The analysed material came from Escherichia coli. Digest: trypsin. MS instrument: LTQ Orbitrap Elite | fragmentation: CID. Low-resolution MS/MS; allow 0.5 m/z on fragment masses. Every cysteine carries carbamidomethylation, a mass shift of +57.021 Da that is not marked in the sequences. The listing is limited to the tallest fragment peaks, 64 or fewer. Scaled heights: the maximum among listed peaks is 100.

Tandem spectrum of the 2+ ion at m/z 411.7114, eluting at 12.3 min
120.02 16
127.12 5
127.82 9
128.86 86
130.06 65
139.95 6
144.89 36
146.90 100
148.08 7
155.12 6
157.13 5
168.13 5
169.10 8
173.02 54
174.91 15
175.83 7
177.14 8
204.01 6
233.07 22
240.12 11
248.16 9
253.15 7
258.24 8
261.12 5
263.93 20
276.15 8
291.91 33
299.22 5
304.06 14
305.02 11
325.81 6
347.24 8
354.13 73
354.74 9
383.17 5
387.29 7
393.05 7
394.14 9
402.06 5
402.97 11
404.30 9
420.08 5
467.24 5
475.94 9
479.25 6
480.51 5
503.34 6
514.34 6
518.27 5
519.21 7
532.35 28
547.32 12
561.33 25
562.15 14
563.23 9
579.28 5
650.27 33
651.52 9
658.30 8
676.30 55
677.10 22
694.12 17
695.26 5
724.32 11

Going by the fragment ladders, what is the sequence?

Precursor: m/z 411.7114; charge: 2+; neutral mass: 821.408 Da.

Start at 19.018 (water plus a proton) and follow the y series from the C-terminus:
y1 146.90: +127.88 = K/Q
y2 276.15: +129.25 = E
y3 347.24: +71.09 = A
y4 503.34: +156.10 = R
y5 650.27: +146.93 = F
Step from the final y ion to the whole peptide (MH+): 172.15 = perhaps A + T, or D + G (order unknown)

b series from the N-terminal end, starting value H+ (1.007):
b2 173.02: +172.01 = perhaps A + T, or D + G (order unknown)
b? 547.32: +374.30 = a gap, not read here
b? 676.30: +128.98 = E
Delta mass, final b ion to full peptide (MH+ minus water): 128.10 = K/Q

The steps fix <gap 172.01>FRAE(K/Q), where a mass stands for residues that they leave open.

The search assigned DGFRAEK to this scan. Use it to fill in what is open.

172.01: DG, 172.048 by calculation
Total: 821.403 Da calculated, 821.408 Da from the precursor.

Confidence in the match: 0.99
Peaks accounted for:
- 146.90: y(1)+
- 276.15: y(2)+
- 347.24: y(3)+
- 503.34: y(4)+
- 650.27: y(5)+
- 325.81: y(5)++
- 354.13: y(6)++
- 173.02: b(2)+
- 547.32: b(5)+
- 676.30: b(6)+
- 155.12: b(2)-H2O+
- 658.30: b(6)-H2O+
- 144.89: a(2)+
- 291.91: a(3)+
- 519.21: a(5)+
- 402.97: p-H2O++
- 120.02: Imm-F
- 677.10: b(6)+ iso1